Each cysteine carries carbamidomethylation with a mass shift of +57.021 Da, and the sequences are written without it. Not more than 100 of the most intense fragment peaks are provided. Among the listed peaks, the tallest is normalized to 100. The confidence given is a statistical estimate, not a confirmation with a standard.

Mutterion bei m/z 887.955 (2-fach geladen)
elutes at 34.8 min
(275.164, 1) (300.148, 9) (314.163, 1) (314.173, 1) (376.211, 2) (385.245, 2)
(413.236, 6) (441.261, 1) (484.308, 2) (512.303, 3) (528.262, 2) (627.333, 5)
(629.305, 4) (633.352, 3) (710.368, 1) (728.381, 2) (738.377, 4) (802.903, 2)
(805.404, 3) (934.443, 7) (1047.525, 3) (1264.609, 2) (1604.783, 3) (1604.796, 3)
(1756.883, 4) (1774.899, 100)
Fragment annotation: y(6) 633.352, y(8) 805.404, y(9) 934.443, y(10) 1047.525, y(14)^2+ 738.377, y(15) 1604.796, y(15)^2+ 802.903, b(4) 413.236, b(5) 512.303, b(6) 627.333, b(7) 728.381, b(7)-18 710.368, a(4) 385.245, a(5) 484.308, parent 1774.899
Peptide matches:
- VAELVDTLEGDEKTGAK - 99%
Modifications: none; Formula: C75H127N19O30; Backbone bonds with an ion: 9 of 16; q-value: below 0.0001; Neutral mass: 1773.895 Da

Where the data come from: The digesting enzyme was trypsin.